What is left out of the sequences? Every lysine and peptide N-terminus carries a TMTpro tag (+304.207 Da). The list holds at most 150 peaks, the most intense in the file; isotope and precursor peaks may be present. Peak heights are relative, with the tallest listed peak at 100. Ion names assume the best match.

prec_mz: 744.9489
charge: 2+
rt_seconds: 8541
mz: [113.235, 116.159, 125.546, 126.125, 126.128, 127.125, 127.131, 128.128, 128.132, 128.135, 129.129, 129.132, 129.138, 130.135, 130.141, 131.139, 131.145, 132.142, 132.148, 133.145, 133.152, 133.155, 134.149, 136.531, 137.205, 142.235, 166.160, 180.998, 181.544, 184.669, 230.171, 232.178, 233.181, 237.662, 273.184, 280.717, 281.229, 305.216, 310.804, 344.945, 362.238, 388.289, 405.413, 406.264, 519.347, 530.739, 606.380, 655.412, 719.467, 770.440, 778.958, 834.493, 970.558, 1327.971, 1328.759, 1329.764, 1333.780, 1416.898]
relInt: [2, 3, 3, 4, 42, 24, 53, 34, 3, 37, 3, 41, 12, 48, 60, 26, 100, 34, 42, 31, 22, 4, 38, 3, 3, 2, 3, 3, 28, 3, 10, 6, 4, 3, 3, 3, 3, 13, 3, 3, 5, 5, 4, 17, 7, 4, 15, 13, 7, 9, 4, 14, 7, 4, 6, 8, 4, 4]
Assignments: y3 +KGF (655.412) | y4 +D (770.440) | y6 +SI (970.558) | b1 +T (406.264) | b2 +L (519.347) | b3 +S (606.380) | b4 +I (719.467) | b5 +D (834.493) | tag ion (305.216) | reporter (126.125) | reporter (126.128) | reporter (127.125) | reporter (127.131) | reporter (128.128) | reporter (128.132) | reporter (128.135) | reporter (129.129) | reporter (129.132) | reporter (129.138) | reporter (130.135) | reporter (130.141) | reporter (131.139) | reporter (131.145) | reporter (132.142) | reporter (132.148) | reporter (133.145) | reporter (133.152) | reporter (133.155) | reporter (134.149)
Assignment: TLSIDKGF - high
PTMs: only the fixed ones
Formula: C56[13C]14H115N11[15N]4O19
Intensity explained: 84%
Cleavages seen: 5 of 7
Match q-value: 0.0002
Source protein: ATP-dependent 6-phosphofructokinase, liver type (Pfkl, P12382)
Residues: 773-780
Species: Mus musculus
Neutral mass: 1487.883 Da

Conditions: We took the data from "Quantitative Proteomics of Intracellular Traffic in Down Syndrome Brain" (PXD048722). organism=Mus musculus. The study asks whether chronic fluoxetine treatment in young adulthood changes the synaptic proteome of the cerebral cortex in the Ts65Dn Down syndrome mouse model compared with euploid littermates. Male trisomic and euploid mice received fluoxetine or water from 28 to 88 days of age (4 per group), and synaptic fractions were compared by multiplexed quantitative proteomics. Sample conditions: strain: Ts65Dn x B6C3F1 offspring; material: cerebral cortex synaptic fraction; extract: Triton-insoluble synaptic fraction. Digestion of the proteins employed trypsin. Acquired on Orbitrap Fusion.